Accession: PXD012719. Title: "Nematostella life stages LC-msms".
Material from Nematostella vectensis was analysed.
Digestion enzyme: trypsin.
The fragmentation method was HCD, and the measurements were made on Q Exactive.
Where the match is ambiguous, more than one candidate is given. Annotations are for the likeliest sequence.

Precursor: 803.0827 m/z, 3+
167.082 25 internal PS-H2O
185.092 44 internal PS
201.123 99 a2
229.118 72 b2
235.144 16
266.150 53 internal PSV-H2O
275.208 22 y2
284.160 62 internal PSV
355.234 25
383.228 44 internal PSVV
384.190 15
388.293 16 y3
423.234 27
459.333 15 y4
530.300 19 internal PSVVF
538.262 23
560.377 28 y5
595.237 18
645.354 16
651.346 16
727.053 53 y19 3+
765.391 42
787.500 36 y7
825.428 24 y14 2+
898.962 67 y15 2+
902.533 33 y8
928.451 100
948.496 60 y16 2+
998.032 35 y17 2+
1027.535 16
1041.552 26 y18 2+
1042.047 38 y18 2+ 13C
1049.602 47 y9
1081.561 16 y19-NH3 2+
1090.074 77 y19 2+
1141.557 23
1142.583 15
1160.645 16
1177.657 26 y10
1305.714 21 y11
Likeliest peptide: VEPSVVFNTEQQFDNLTALKK 90%
PTMs: none
Calculated monoisotopic mass: 2406.2431 Da
Bond coverage: 15 of 20
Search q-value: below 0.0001
Organism: Nematostella vectensis
Order taken from the database: V1-E2, N8-E10, N15-L16
Probably mixed in: STENYLC(+57.02)EPTANVYNIDFTR (3+), giving y3 at 423.234 | y4 at 538.262 | b5 at 595.237 | y5 at 651.346 | y6 at 765.391 | y7 at 928.451 | y9 at 1141.557